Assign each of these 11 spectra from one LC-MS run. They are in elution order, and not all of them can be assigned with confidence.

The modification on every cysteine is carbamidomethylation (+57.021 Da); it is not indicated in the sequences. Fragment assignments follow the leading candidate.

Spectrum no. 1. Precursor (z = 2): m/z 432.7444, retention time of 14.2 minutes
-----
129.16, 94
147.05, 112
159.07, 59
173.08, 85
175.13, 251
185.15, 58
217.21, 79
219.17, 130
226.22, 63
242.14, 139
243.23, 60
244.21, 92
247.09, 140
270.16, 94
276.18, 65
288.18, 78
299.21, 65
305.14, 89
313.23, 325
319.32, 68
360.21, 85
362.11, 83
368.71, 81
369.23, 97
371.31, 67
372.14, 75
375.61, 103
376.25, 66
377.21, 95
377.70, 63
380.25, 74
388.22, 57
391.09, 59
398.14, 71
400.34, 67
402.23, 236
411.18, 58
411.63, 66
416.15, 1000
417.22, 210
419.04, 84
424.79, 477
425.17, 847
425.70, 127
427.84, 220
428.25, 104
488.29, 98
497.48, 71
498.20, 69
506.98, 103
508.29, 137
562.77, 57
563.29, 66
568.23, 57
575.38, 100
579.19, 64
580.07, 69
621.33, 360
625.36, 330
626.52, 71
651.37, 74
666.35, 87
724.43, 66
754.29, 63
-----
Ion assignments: none
Candidates: unassigned

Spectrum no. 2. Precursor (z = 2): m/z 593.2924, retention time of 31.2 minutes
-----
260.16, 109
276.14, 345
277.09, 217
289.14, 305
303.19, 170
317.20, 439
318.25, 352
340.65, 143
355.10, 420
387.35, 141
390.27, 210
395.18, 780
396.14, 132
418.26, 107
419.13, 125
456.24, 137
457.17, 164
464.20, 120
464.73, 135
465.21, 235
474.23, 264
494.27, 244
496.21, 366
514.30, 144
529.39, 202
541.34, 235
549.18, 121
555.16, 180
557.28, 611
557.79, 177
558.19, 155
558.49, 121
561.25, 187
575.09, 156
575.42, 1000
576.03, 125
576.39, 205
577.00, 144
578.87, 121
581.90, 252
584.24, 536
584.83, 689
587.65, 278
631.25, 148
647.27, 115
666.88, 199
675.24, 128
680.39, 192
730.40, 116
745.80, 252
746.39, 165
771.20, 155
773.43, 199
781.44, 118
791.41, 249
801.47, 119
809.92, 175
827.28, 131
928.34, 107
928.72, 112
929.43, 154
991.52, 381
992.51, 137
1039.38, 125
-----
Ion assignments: 395.18 [y3 +TM(+15.99)K]; 494.27 [y4 +V]; 680.39 [y6 +SV]; 340.65 [y6(2+)]; 827.28 [y7 +M(+15.99)]; 928.34 [y8 +T]; 464.73 [y8(2+)]; 514.30 [y9(2+) +V]; 557.79 [y10(2+) +S]; 791.41 [b8]; 1039.38 [b10 +TM(+15.99)]; 276.14 [y2-H2O]; 773.43 [b8-H2O]; 584.24 [prec-H2O(2+)]; 396.14 [y3 iso1]
Candidates: {"ASVTM(+15.99)SVVTM(+15.99)K": "95%"}
Mods: oxidation on M5 and oxidation on M10
Mass error: -6.6 ppm

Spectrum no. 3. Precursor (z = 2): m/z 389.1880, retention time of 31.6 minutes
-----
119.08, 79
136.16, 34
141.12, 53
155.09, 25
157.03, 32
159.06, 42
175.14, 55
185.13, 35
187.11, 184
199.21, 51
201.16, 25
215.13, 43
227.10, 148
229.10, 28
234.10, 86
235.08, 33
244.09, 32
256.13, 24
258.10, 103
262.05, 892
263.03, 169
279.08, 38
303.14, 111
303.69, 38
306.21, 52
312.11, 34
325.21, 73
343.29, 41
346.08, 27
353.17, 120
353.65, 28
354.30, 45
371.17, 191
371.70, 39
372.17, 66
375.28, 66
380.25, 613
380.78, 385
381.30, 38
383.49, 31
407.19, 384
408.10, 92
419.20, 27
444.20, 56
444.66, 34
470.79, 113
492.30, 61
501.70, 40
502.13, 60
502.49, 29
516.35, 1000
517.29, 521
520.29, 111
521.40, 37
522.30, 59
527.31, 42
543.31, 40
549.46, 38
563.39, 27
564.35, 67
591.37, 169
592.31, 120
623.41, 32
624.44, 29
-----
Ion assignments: 175.14 [y1 +R]; 262.05 [y2 +S]; 520.29 [y4 +EE]; 591.37 [y5 +A]; 187.11 [b2 +SV]; 258.10 [b3 +A]; 516.35 [b5 +EE]; 159.06 [a2]; 380.25 [prec-H2O(2+)]; 521.40 [y4 iso1]
Candidates: {"SVAEESR": "35%"}

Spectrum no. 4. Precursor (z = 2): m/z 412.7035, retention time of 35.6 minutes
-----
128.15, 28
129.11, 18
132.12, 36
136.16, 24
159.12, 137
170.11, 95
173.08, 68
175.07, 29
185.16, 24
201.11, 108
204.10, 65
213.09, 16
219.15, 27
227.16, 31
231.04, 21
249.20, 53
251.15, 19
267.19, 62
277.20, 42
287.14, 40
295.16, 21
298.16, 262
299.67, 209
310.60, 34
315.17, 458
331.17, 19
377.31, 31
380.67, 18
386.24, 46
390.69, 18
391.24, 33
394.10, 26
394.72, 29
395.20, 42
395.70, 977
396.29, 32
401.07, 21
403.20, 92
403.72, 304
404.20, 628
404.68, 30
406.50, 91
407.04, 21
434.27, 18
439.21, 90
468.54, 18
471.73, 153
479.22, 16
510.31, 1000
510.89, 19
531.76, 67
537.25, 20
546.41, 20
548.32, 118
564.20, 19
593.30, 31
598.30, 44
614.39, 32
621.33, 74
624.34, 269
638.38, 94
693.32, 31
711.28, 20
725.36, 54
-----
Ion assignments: none
Candidates: unassigned

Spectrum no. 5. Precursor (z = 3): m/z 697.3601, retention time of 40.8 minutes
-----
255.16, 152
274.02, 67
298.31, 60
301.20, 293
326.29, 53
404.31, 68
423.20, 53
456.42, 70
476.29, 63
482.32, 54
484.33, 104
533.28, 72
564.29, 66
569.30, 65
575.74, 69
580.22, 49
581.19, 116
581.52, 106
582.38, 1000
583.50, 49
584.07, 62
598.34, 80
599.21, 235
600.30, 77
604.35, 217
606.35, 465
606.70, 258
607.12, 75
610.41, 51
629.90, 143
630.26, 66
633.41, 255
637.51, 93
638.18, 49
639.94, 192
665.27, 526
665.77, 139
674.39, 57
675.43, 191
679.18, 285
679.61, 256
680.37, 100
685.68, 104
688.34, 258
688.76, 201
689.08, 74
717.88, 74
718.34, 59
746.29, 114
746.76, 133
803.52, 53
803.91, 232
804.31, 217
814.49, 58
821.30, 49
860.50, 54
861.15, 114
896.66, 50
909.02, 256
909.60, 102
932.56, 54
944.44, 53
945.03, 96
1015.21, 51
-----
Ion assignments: none
Candidates: none found

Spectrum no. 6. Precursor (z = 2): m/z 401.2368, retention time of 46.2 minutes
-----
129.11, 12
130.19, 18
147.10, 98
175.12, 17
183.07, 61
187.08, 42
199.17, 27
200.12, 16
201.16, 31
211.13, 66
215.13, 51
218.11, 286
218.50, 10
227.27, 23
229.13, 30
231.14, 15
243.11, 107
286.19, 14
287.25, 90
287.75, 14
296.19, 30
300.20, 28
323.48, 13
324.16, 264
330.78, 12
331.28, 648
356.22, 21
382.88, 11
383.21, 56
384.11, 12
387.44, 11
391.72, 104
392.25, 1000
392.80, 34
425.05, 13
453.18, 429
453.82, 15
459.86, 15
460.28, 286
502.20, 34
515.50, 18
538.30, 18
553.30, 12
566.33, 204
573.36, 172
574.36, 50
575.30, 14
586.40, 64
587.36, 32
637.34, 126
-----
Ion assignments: 147.10 [y1 +K]; 218.11 [y2 +A]; 331.28 [y3 +L]; 460.28 [y4 +E]; 573.36 [y5 +L]; 287.25 [y5(2+)]; 229.13 [b2 +EV]; 211.13 [b2-H2O]; 324.16 [b3-H2O]; 453.18 [b4-H2O]; 566.33 [b5-H2O]; 637.34 [b6-H2O]; 392.25 [prec-H2O(2+)]; 574.36 [y5 iso1]
Candidates: {"EVLELAK": "85%"}
Mods: none
Mass error: -6.6 ppm

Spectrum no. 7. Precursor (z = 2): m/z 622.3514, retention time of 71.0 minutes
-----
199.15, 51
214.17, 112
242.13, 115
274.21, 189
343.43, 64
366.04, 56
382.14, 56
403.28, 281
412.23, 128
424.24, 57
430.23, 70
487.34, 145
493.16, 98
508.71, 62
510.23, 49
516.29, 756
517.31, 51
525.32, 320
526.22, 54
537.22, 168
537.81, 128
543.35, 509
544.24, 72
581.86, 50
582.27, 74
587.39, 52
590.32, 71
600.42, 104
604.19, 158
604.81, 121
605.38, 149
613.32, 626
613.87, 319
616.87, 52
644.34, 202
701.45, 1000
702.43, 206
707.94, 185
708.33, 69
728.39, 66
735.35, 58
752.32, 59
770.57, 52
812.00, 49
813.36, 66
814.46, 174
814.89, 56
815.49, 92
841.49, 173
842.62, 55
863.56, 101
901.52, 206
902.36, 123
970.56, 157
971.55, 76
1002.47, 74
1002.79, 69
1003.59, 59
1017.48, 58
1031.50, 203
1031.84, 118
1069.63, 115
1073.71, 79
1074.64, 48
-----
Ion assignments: none
Candidates: unknown

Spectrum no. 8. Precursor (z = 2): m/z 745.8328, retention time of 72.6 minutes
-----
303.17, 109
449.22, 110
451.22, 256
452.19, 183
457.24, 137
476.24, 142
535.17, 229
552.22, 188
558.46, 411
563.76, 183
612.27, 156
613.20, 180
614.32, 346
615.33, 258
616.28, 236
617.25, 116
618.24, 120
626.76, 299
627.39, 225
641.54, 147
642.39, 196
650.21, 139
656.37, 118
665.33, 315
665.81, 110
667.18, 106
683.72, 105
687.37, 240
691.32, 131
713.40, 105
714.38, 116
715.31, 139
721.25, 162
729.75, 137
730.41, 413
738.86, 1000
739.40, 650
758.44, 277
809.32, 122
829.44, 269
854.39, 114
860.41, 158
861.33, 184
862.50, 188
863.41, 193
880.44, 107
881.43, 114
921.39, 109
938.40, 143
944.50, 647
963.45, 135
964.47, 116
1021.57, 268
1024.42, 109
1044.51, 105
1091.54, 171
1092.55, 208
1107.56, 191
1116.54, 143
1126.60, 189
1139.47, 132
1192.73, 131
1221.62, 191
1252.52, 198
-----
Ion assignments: none
Candidates: unassigned

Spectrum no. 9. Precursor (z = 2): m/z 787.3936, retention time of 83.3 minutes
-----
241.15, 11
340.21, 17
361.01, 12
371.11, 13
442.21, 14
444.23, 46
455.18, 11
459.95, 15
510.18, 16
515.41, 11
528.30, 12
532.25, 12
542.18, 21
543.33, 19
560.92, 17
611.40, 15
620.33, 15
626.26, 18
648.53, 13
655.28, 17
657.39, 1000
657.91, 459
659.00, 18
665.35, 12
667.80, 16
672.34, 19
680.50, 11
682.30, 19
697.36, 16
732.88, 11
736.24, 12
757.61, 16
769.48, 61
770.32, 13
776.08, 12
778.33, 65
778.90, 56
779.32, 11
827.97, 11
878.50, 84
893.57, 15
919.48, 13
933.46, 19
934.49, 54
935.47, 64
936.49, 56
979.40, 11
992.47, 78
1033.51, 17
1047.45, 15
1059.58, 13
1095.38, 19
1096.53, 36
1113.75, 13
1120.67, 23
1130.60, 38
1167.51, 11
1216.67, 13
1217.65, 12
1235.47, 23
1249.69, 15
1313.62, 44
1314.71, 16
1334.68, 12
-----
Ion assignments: 444.23 [y4]; 1313.62 [y13]; 657.39 [y13(2+)]; 1130.60 [b11]; 778.33 [prec-H2O(2+)]; 1314.71 [y13 iso1]
Candidates: {"FIPPADGGFEVPEAK": "90%"}
Mods: none
Mass error: -6.2 ppm

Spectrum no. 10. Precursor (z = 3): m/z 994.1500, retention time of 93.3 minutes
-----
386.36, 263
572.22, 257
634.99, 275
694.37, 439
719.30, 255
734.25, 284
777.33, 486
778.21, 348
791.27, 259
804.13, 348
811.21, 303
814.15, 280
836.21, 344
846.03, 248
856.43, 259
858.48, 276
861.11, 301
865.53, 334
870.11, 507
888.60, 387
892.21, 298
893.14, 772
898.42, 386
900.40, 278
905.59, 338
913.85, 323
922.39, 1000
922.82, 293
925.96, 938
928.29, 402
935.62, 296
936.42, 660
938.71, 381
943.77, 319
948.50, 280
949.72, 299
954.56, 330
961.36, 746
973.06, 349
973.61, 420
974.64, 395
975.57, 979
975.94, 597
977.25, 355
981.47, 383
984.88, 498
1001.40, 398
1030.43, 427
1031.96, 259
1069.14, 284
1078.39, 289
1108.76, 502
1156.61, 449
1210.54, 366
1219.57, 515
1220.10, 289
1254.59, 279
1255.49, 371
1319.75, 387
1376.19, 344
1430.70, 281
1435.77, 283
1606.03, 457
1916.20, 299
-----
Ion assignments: none
Candidates: not identified

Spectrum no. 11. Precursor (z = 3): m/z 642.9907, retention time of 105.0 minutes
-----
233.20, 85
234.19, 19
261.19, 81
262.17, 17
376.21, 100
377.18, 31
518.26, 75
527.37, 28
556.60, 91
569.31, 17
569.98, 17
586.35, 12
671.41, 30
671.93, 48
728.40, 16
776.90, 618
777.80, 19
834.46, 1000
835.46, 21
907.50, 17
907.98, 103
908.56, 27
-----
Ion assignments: 671.41 [y12(2+)]; 776.90 [y14(2+) +PL]; 518.26 [y14(3+)]; 556.60 [y15(3+) +D]; 261.19 [b2 +IF]; 376.21 [b3 +D]; 586.35 [b5 +PL]; 233.20 [a2]; 377.18 [b3 iso1]
Candidates: {"IFDPLGFGADEASLYRR": "90%"}
Mods: none
Mass error: -6.9 ppm

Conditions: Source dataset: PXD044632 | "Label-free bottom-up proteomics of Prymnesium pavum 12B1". Sample origin: Prymnesium parvum. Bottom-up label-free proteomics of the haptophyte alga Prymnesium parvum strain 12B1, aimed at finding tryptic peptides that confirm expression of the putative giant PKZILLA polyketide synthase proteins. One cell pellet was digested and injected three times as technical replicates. Experimental condition: strain: 12B1; material: lyophilized cell pellet; extract: tryptic peptides (urea/SDS lysate). Protein cleavage by trypsin. Fragment spectra were generated by CID and measured on Orbitrap Fusion. MS2 resolution: low (0.5 m/z tolerance).